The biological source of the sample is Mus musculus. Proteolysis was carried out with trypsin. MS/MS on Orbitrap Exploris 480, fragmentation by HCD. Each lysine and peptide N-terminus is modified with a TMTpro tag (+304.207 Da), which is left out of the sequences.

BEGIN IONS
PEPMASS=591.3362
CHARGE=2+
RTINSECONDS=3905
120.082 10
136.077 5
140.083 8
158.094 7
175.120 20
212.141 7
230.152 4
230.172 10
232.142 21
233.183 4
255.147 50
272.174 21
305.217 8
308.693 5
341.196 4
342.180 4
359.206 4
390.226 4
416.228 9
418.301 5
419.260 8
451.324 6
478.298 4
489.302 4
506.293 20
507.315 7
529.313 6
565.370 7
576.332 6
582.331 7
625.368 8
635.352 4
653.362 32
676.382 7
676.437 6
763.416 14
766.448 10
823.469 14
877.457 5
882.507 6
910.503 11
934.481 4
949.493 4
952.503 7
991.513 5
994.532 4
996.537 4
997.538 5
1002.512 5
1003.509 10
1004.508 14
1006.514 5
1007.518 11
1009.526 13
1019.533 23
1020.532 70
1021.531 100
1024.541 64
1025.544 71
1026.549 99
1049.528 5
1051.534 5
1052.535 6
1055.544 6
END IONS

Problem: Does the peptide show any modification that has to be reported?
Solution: None.

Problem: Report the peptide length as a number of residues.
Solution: A total of 8 residues.

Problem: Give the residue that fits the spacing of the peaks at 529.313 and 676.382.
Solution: They sit 147.069 apart, and that matches phenylalanine (F) (residue mass 147.068).

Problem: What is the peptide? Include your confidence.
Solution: NSFLGSPR (very high)

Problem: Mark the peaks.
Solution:
120.082 → imm F
158.094 → y1-NH3
175.120 → y1
255.147 → y2-NH3
272.174 → y2
305.217 → whole tag
341.196 → y3-H2O
342.180 → y3-NH3
359.206 → y3
416.228 → y4
419.260 → b1
478.298 → a2
506.293 → b2
529.313 → y5
582.331 → p-H2O²⁺
625.368 → a3
635.352 → b3-H2O
653.362 → b3
676.382 → y6
763.416 → y7
766.448 → b4
823.469 → b5
882.507 → a6
910.503 → b6